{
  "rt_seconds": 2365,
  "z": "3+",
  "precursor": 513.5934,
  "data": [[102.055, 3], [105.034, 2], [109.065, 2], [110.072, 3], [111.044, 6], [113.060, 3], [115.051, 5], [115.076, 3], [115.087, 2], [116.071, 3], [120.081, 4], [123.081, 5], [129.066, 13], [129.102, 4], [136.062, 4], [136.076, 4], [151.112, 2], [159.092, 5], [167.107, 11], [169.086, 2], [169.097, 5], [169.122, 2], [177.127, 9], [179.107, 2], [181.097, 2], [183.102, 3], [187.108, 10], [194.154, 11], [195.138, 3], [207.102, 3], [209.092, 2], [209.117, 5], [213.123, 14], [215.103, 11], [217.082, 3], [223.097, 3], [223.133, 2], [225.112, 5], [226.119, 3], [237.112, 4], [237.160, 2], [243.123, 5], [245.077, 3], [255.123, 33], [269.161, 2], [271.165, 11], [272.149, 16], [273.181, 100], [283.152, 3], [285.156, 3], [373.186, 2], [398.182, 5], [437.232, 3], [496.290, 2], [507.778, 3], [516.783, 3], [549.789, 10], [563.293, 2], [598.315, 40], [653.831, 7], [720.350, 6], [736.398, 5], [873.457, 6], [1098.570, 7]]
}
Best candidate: VDEPPQHALRVDY
Confidence: secure
Modified residues: none
Calculated monoisotopic mass: 1537.7525 Da
Intensity explained: 25%
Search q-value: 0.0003
Protein match: Phosphatidylethanolamine-binding protein 1 (Pebp1, P70296)
Ions assigned:
598.315  y10++
215.103  b2
187.108  a2
549.789  y9++
653.831  y11-H2O++
1098.570  y9
720.350  y12++
873.457  y7
736.398  y6
136.076  imm. Y
110.072  imm. H
102.055  imm. E
437.232  y7++
563.293  b10-H2O++

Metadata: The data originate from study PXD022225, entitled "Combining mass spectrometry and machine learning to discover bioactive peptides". Sample: Mus musculus. Undigested sample; no protease applied. Which fragmentation method? HCD.